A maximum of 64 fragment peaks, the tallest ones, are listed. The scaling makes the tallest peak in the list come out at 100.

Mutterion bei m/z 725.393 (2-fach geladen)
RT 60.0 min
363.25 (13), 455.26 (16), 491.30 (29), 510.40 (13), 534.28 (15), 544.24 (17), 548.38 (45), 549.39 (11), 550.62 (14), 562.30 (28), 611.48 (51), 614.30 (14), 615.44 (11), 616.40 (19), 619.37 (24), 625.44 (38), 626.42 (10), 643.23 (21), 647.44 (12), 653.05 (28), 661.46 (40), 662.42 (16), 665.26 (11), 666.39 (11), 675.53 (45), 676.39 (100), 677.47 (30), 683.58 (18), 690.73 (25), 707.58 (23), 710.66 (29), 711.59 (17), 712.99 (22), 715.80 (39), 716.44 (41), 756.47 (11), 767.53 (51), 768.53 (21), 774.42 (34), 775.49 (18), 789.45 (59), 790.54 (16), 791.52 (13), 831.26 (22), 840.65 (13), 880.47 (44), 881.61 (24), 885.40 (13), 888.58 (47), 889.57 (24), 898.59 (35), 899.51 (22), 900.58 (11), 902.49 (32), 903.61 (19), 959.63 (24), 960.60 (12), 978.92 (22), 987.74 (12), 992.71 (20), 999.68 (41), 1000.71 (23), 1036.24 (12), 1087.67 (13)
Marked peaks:
y4 510.40
y5 +T 611.48
y6 +V 710.66
y7 +G 767.53
y8 +M 898.59
y9 +T 999.68
y11^2 +SY 625.44
b5-H2O 534.28
precursor-H2O^2 716.44
y6 M+1 711.59
y7 M+1 768.53
y8 M+1 899.51
y9 M+1 1000.71
Peptide matches: {"SLSYTMGVTLHLK": "99%"}
PTMs: none; Molecular formula: C65H108N16O19S; Calculated monoisotopic mass: 1448.7697 Da; Intensity explained: 25%; Bonds covered: 7 of 12; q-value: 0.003; Observed mass: 1448.771 Da

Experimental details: Proteins were proteolysed with trypsin. The measurements used LTQ Orbitrap Elite as the mass spectrometer and CID for fragmentation. Fragment tolerance: 0.5 m/z.